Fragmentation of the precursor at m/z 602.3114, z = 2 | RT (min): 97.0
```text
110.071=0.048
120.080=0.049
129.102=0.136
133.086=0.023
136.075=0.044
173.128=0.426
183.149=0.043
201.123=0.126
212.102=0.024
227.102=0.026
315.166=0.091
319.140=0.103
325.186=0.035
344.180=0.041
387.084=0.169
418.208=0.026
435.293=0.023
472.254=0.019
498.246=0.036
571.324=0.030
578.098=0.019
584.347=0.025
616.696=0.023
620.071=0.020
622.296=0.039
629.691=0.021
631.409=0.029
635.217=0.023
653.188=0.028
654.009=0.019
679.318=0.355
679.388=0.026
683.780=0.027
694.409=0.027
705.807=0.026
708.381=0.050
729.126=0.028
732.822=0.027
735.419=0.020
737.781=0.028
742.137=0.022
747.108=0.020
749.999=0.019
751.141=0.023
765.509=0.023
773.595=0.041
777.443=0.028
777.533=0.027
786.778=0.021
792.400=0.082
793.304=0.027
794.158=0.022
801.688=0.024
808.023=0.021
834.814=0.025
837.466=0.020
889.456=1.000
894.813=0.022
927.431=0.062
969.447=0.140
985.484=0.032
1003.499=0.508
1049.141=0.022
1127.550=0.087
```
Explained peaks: y2 (319.140) | y3 (418.208) | y5 (622.296) | y6 (679.318) | y7 (792.400) | y8 (889.456) | y9 (1003.499) | b2 (201.123) | b3 (315.166) | a2 (173.128) | internal NP (212.102) | internal INP (325.186) | internal PLGGF (472.254) | internal PLGGFV (571.324) | Imm-H (110.071) | Imm-F (120.080) | Imm-Y (136.075)
Sequences that fit:
1. SINPLGGFVHY (0.99)
Modified residues: none
Molecular formula: C57H82N14O15
Calculated mass: 1202.6084 Da
Mass error: -0.1 ppm
Intensity explained: 64%
Backbone bonds with an ion: 7 of 10
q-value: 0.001
Taxon: Homo sapiens
Measured neutral mass: 1202.608 Da

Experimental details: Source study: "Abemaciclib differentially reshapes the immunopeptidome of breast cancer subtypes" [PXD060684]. Sample origin: Homo sapiens. Sample details: strain: CAMA-1; material: cell line; health: breast adenocarcinoma (HR+); treatment: abemaciclib. Undigested sample; no protease applied. Instrument used: LTQ FT.